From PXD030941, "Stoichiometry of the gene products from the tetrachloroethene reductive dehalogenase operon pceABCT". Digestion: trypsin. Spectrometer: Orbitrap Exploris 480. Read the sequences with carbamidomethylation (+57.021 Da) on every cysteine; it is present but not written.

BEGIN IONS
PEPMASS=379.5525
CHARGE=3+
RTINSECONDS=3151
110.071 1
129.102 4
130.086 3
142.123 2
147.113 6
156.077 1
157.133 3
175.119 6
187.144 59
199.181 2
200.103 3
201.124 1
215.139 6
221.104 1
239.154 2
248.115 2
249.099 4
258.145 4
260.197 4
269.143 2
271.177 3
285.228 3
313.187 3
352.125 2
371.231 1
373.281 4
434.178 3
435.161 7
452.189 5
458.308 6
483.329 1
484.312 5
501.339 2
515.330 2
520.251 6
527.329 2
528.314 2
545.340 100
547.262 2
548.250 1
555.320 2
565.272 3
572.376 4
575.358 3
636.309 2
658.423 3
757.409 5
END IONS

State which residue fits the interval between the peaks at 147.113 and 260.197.
The separation is 113.084, consistent with leucine or isoleucine (L/I) at residue mass 113.084.

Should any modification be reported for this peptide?
None.

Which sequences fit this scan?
{"QHEGIAQLLK": 0.99}

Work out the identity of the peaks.
110.071 [imm. H], 129.102 [y1-H2O+], 130.086 [y1-NH3+], 147.113 [y1+], 187.144 [y3++], 248.115 [b2-H2O+], 249.099 [b2-NH3+], 260.197 [y2+], 313.187 [internal IAQ], 373.281 [y3+], 434.178 [b4-H2O+], 435.161 [b4-NH3+], 452.189 [b4+], 483.329 [y4-H2O+], 484.312 [y4-NH3+], 501.339 [y4+], 547.262 [b5-H2O+], 548.250 [b5-NH3+], 565.272 [b5+], 572.376 [y5+], 636.309 [b6+]

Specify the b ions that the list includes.
b4, b5 and b6.